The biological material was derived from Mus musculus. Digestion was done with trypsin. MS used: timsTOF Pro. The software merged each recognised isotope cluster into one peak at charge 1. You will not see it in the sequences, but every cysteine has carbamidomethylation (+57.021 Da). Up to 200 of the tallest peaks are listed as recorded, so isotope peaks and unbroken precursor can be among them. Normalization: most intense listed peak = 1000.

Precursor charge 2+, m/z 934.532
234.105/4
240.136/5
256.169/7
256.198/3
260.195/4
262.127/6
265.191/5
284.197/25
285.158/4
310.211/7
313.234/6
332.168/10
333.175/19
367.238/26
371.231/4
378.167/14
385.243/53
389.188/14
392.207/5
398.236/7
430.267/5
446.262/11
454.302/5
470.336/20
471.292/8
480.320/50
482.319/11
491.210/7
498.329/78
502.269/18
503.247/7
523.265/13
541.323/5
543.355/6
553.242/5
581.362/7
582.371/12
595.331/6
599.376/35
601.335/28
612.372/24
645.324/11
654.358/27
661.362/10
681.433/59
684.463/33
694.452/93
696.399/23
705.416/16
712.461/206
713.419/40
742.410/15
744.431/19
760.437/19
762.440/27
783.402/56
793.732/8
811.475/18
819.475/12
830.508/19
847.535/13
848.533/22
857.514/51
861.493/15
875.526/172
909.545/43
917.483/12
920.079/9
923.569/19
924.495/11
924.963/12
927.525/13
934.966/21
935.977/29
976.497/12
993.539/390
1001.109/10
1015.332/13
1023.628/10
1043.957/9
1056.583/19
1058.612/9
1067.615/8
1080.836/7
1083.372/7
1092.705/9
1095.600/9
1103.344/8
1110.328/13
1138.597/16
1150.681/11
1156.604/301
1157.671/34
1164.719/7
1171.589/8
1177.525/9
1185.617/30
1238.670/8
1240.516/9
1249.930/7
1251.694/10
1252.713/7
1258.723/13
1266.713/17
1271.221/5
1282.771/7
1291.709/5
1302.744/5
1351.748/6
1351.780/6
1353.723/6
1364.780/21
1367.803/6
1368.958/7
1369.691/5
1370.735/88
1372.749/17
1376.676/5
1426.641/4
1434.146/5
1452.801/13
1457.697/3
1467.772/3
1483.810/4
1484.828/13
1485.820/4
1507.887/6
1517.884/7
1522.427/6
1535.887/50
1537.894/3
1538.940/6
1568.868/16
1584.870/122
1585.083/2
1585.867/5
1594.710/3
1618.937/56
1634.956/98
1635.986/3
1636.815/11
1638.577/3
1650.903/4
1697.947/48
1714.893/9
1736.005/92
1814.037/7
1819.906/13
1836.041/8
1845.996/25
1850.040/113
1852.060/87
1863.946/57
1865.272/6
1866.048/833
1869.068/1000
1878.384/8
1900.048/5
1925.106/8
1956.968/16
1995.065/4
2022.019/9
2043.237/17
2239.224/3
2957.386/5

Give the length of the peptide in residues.
Peptide length = 16 residues.

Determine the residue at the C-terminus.
N (asparagine).

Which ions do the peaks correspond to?
y6 (654.358); y7 +E (783.402); y9 +PI (993.539); y10 +Y (1156.604); y11 +K(+86.04) (1370.735); y12 +L (1483.810); y12^2 (742.410); y13 +T (1584.870); y14 +L (1697.947); b3 +GIL (284.197); b4 +T (385.243); b5 +L (498.329); b6 +K(+86.04) (712.461); b7 +Y (875.526); b14 (1634.956); b15 +T (1736.005); y10-H2O (1138.597); b4-H2O (367.238); b5-H2O (480.320); b6-H2O (694.452); b7-H2O (857.514); a3 (256.198); a5 (470.336); a6 (684.463); a7 (847.535); internal-YPIE (503.247); y13 isotope (1585.867)

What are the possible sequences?
#1 GILTLK(+86.04)YPIEHGIITN, 0.90

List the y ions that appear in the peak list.
y6, y7, y9, y10, y11, y12, y13 and y14.